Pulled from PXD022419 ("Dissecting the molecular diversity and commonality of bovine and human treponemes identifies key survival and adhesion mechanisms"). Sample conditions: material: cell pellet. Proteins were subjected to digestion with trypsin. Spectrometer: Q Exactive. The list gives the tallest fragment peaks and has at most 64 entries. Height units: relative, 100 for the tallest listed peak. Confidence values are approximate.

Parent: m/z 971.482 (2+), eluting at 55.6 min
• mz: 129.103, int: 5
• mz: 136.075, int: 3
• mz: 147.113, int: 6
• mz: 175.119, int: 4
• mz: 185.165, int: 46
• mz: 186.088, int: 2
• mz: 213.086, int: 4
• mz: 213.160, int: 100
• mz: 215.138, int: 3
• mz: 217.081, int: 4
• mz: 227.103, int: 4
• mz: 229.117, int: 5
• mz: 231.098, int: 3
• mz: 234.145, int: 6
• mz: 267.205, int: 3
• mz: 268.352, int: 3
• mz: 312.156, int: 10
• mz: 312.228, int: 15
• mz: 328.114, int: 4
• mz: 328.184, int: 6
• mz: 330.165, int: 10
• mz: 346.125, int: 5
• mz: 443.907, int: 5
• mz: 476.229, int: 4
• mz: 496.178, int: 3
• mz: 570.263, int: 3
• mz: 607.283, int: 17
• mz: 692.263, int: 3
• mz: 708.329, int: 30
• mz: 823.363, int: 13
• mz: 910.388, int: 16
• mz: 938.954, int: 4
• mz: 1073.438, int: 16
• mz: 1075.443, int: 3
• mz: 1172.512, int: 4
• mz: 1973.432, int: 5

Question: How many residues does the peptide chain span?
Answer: Number of residues: 18.

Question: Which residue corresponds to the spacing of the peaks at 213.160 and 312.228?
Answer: Between the peaks lies a gap of 99.068, matching valine (V), for which the residue mass is 99.068.

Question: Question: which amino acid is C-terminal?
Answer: K = lysine.

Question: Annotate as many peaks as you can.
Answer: y1-H2O = 129.103, immonium Y = 136.075, y1 = 147.113, a2 = 185.165, int GQ = 186.088, int TE-H2O = 213.086, b2 = 213.160, int DT = 217.081, int LD = 229.117, int TE = 231.098, y2 = 234.145, int LDT-H2O = 312.156, b3 = 312.228, int DTE-H2O = 328.114, int VLD = 328.184, int LDT = 330.165, int DTE = 346.125, y6 = 607.283, y7 = 708.329, y8 = 823.363, y9 = 910.388, y10 = 1073.438, y11 = 1172.512

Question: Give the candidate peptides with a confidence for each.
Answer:
- VLVLDTEVYSN[+0.9840]TGGQMSK, probability 99%

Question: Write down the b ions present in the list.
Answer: b2 and b3.

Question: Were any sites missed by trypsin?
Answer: No, none.

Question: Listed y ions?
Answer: y1, y2, y6, y7, y8, y9, y10 and y11.